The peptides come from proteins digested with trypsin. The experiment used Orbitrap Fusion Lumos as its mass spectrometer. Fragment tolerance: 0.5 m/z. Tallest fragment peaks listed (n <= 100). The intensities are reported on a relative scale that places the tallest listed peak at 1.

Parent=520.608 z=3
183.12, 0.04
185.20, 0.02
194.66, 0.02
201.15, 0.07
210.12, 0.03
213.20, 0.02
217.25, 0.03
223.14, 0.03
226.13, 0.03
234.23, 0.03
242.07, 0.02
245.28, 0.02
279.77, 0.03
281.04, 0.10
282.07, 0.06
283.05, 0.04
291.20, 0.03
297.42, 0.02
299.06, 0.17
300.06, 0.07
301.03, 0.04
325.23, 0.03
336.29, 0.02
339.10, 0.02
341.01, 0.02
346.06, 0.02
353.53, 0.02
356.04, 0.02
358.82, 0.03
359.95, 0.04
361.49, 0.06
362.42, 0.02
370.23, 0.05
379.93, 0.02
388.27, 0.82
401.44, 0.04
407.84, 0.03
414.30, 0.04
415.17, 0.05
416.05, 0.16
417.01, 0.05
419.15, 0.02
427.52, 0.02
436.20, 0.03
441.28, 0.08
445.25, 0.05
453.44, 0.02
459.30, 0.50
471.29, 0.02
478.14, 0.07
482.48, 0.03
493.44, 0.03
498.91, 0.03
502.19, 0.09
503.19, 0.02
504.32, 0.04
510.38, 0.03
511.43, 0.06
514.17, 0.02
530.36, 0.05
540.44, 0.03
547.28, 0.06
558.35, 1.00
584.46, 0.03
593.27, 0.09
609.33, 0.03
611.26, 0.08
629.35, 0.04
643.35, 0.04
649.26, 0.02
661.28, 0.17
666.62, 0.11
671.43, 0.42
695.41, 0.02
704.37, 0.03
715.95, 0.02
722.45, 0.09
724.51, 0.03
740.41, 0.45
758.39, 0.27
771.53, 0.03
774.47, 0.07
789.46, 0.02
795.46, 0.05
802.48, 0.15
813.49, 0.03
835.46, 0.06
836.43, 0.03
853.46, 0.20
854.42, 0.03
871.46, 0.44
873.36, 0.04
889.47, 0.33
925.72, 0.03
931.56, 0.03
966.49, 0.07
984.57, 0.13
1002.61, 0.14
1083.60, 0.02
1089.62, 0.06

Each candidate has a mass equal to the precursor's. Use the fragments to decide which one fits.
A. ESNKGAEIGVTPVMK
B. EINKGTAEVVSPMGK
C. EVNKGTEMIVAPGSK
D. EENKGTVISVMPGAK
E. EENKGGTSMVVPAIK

Answer: C

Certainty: very high
Assigned peaks: {"558.35": "y6", "388.27": "y4", "459.30": "y5", "740.41": "b7-H2O", "871.46": "b8-H2O", "671.43": "y7", "889.47": "b8", "758.39": "b7", "802.48": "y8", "1002.61": "b9", "984.57": "b9-H2O", "666.62": "y13(2+)", "502.19": "b9(2+)", "441.28": "y5-H2O", "201.15": "a2", "1089.62": "y11", "370.23": "y4-H2O", "629.35": "b6", "291.20": "y3", "609.33": "y12(2+)", "325.23": "b3-H2O", "234.23": "y2", "931.56": "y9", "471.29": "b4", "1083.60": "b10-H2O", "336.29": "y7(2+)"}